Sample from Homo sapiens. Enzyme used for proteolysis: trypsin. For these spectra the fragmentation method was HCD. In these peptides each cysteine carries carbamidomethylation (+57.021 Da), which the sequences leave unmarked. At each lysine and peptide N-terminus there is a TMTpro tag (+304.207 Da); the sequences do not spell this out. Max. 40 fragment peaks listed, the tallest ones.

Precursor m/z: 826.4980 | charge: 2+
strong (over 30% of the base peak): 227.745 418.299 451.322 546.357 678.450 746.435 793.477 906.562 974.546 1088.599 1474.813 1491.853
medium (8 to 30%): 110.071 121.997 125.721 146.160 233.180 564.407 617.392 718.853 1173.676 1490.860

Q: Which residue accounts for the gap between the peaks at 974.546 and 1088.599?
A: The peaks are 114.053 apart, matching asparagine (N) with residue mass 114.043.

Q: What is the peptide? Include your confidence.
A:
  LQAEIDNIK [near certain]

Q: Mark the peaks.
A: 418.299 b1; 451.322 y1; 546.357 b2; 564.407 y2; 617.392 b3; 678.450 y3; 746.435 b4; 793.477 y4; 906.562 y5; 974.546 b6; 1088.599 b7

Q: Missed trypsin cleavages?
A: None.